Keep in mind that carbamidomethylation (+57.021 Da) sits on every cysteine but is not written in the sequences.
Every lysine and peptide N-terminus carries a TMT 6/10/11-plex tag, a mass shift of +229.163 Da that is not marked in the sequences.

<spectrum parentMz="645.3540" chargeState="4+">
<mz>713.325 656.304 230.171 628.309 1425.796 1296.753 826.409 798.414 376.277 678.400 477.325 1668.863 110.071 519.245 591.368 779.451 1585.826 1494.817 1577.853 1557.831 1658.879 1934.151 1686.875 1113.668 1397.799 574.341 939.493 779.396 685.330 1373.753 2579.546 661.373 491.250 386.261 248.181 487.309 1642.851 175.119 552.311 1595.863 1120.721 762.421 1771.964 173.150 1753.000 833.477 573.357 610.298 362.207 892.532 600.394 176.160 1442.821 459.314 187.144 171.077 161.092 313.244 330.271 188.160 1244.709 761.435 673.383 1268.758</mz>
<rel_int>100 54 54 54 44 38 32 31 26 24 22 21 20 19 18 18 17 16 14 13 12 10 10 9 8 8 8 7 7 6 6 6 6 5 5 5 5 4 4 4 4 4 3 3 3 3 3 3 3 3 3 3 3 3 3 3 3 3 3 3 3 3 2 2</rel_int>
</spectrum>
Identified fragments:
* 713.325 = b4
* 656.304 = b3
* 230.171 = tag ion
* 628.309 = a3
* 1425.796 = b8
* 1296.753 = b7
* 826.409 = b5
* 798.414 = a5
* 376.277 = y1
* 678.400 = y4
* 477.325 = y2
* 1668.863 = b10-H2O
* 110.071 = imm H
* 519.245 = b2
* 591.368 = y3
* 779.451 = y5
* 1585.826 = b9
* 1557.831 = a9
* 1658.879 = a10
* 1686.875 = b10
* 1397.799 = a8
* 574.341 = y3-NH3
* 939.493 = b6
* 685.330 = a4
* 661.373 = y4-NH3
* 491.250 = a2
* 487.309 = internal-KE
* 762.421 = y5-NH3
* 1753.000 = y11
* 573.357 = y3-H2O
* 362.207 = a1
* 892.532 = y6
* 600.394 = internal-IKE
* 459.314 = y2-H2O
* 761.435 = y5-H2O
* 1268.758 = a7
Possible sequences:
- CEHGIIKECTLTSNTK (99%)
Mods: only the fixed ones
Molecular formula: C101[13C]12H191N26[15N]3O34S2
Precursor error: +0.2 ppm
Bond coverage: 14 of 15
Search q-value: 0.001
Species: Homo sapiens
Precursor neutral mass: 2577.387 Da
Order taken from the database: C1-E2

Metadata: The biological source of the sample is Homo sapiens. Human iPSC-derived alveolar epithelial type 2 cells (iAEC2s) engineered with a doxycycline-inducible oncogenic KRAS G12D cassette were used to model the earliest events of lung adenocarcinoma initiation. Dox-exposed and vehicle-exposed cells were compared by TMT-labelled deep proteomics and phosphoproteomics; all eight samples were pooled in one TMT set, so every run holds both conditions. Sample conditions: strain: iPSC line with NKX2-1 GFP and SFTPC tdTomato reporters; material: iPSC-derived alveolar epithelial type 2 cells; genotype: doxycycline-inducible KRAS G12D in AAVS1; extract: whole proteome; tmt mix: doxycycline vs vehicle. Digestion protease: trypsin. MS/MS acquired on Q Exactive HF-X. Fragments with a clear isotope pattern were recalculated as singly charged ions.